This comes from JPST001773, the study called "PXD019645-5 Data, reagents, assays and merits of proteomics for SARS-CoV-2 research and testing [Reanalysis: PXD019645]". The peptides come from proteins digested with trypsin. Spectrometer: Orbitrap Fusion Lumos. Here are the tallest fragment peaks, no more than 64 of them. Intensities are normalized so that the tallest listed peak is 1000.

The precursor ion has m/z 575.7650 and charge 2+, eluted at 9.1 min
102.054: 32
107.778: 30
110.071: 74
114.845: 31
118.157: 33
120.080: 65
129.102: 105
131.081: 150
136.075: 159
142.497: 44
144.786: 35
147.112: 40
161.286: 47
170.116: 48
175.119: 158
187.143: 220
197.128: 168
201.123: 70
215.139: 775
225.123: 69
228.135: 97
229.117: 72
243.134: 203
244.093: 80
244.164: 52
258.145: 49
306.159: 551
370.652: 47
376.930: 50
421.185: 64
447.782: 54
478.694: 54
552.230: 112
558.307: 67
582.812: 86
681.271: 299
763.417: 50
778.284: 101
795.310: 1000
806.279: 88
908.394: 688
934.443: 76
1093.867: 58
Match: EIINEMDMR (confidence 0.99)
Molecular formula: C46H79N13O17S2; Theoretical neutral mass: 1149.5158 Da; Bonds covered: 7 of 8; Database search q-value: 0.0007; Measured neutral mass: 1149.515 Da
Ions assigned: 102.054 (a(1)); 175.119 (y(1)); 215.139 (a(2)); 225.123 (b(2)-18); 228.135 (int. IN); 243.134 (b(2)); 244.093 (int. NE); 306.159 (y(2)); 421.185 (y(3)); 552.230 (y(4)); 681.271 (y(5)); 778.284 (y(6)-17); 795.310 (y(6)); 908.394 (y(7))